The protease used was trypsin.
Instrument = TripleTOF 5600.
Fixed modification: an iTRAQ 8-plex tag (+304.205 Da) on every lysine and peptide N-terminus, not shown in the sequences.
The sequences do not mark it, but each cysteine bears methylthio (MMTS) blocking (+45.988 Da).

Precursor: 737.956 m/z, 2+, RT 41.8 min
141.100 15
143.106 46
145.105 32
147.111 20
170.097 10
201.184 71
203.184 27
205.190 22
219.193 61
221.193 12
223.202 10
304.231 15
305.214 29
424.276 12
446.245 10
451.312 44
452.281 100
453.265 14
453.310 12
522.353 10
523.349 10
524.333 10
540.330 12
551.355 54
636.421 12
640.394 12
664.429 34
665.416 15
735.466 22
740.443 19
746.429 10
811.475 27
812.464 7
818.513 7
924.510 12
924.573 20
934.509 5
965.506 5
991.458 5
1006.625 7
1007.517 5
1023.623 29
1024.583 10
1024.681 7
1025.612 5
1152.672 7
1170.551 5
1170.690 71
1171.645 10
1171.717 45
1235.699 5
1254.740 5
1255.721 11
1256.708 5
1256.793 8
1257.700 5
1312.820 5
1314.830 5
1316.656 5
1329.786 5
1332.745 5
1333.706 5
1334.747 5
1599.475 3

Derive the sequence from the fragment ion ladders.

Precursor m/z 737.956, charge 2+, neutral mass 1473.897 Da.

Here is the y series, read from the C-terminus and starting from water plus a proton (19.018):
y1 451.312: +432.294 = K(+304.21)
y(n) 740.443: +289.131 = an open gap
y(n) 811.475: +71.032 = A
y(n) 924.573: +113.098 = L/I
y(n) 1023.623: +99.050 = V
Last y ion to whole peptide (MH+): 451.28 = F with the terminal +304.21

b series, read from the N-terminus, beginning at a proton (1.007):
b1 452.281: +451.274 = F with the terminal +304.21
b2 551.355: +99.074 = V
b3 664.429: +113.074 = L/I
b4 735.466: +71.037 = A
b(n) 1024.583: +289.117 = an open gap
Difference between MH+ less water and the last b ion: 432.31 = K(+304.21)

That gives FVLA[289.117 Da]K; these steps do not settle the rest. I and L are not distinguished.

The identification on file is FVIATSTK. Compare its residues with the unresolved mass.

289.117 = TST (calculated 289.127)
Peptide mass: 1473.902 Da (calculated).

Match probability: 99%
Interpreted peaks: 424.276 [a1+], 451.312 [y1+], 452.281 [b1+], 523.349 [a2+], 551.355 [b2+], 636.421 [a3+], 664.429 [b3+], 735.466 [b4+], 740.443 [y4+], 811.475 [y5+], 818.513 [b5-H2O+], 924.573 [y6+], 1006.625 [y7-NH3+], 1023.623 [y7+], 1024.583 [b7+]